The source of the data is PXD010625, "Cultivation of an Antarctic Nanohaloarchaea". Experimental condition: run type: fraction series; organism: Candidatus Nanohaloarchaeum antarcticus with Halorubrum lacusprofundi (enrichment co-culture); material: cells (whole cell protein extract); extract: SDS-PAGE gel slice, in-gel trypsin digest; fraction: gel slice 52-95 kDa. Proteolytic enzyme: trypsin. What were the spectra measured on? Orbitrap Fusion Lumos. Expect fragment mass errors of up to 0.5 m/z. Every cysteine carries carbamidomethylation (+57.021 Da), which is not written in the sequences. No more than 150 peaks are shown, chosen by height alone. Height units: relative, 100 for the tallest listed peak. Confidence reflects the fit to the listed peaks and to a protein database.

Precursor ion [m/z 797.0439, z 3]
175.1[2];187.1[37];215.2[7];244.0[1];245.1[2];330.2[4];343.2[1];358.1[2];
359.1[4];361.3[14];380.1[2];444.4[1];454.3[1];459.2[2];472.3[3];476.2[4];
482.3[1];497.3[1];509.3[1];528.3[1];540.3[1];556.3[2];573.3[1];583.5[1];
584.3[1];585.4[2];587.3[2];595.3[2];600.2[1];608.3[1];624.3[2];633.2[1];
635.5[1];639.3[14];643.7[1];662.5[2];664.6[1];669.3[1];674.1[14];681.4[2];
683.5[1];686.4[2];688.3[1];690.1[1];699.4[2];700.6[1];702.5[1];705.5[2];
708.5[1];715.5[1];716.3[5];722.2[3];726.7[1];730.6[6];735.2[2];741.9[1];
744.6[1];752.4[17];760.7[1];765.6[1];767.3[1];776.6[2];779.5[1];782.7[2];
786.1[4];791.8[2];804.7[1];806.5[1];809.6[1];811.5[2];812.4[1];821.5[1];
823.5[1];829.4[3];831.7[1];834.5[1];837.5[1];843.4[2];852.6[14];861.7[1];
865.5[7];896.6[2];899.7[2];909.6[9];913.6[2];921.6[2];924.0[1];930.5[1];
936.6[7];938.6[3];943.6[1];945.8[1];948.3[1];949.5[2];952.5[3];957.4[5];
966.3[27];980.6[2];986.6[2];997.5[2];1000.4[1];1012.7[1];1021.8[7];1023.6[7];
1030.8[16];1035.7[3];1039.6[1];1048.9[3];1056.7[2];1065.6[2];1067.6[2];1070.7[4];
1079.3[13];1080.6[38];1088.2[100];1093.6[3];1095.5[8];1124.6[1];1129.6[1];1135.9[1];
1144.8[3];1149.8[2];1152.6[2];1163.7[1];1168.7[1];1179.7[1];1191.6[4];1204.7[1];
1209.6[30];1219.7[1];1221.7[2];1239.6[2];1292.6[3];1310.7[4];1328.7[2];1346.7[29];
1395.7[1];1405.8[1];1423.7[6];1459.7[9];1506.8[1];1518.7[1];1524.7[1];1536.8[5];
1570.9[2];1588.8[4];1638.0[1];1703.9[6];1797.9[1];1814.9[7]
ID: TIDENLDELHEGSAIIYDGER (99%)
Modified residues: none
Precursor error: +0.7 ppm
Matched intensity: 65%
Bonds covered: 17 of 20
Precursor neutral mass: 2388.110 Da
Ions assigned: a2 (187.1); b2 (215.2); b3 (330.2); y3 (361.3); y4 (476.2); b5-NH3 (556.3); y5 (639.3); y12^2+ (674.1); y13^2+ (730.6); y6 (752.4); y15-H2O^2+ (843.4); y15^2+ (852.6); y7 (865.5); y8 (936.6); y17^2+ (966.3); y9 (1023.6); y18^2+ (1030.8); y19-H2O^2+ (1079.3); y10 (1080.6); y19^2+ (1088.2); y20^2+ (1144.8); y11-H2O (1191.6); y11 (1209.6); b11-NH3 (1292.6); y12 (1346.7); y13 (1459.7); y14 (1588.8); y15 (1703.9)